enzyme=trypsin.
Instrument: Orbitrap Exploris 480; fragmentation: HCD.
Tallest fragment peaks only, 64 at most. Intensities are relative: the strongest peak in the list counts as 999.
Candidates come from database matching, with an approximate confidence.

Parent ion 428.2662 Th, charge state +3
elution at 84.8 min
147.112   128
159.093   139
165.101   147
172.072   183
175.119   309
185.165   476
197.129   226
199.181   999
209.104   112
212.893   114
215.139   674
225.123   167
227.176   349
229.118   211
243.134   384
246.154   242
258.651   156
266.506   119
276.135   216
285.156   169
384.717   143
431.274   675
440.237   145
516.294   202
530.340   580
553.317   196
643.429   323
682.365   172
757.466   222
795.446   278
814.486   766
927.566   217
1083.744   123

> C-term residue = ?
It is arginine (R).

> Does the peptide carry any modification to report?
Yes. What should be reported: carbamidomethylation on K9.

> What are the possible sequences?
LLELGNLVK[+57.0215]AR - 0.90

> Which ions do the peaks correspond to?
175.119 = y1 | 246.154 = y2 | 431.274 = y3 | 530.340 = y4 | 643.429 = y5 | 757.466 = y6 | 814.486 = y7 | 927.566 = y8 | 227.176 = b2 | 199.181 = a2 | 172.072 = int. GN | 215.139 = int. LE-28 | 225.123 = int. LE-18 | 243.134 = int. LE | 285.156 = int. LGN